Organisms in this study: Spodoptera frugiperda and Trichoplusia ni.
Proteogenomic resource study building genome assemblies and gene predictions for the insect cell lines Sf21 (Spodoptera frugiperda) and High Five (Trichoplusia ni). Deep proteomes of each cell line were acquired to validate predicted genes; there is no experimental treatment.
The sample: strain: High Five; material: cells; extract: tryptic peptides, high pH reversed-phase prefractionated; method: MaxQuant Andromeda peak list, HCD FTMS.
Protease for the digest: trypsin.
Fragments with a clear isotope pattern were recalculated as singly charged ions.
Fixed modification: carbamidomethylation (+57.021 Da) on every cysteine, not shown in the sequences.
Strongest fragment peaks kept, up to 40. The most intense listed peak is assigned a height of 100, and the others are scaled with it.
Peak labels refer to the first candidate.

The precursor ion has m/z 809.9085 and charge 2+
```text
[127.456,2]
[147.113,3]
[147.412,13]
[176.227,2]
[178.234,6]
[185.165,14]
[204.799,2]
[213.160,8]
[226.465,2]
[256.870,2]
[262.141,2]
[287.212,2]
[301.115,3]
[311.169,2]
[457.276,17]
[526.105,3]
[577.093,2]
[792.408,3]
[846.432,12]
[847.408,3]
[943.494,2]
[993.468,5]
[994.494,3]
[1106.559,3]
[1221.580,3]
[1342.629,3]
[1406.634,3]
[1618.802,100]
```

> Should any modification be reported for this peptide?
Yes. Mods: oxidation on M7.

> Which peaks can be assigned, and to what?
- 147.113: y_1
- 185.165: a_2
- 213.160: b_2
- 301.115: int(GQD)
- 311.169: int(PNV)
- 457.276: y_4
- 846.432: y_8
- 993.468: y_9
- 1106.559: y_10
- 1221.580: y_11
- 1618.802: precursor

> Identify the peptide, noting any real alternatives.
VLGQDLM(ox)SSTNPNVK
Probability correct: 0.99
Competing matches: -

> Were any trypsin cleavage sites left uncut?
Missed sites: 0.

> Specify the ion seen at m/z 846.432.
m/z 846.432 is due to y_8, that is, the last 8 residues (SSTNPNVK), charge 1+.

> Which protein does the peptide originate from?
Protein VAC14 homolog (LOC126910848, A0A9R0DP12, Spodoptera frugiperda), residues 54 to 68; it is shared, with other genes numbering 1.

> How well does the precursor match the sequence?
Using the theoretical m/z of 809.9089, one obtains an error of -0.5 ppm.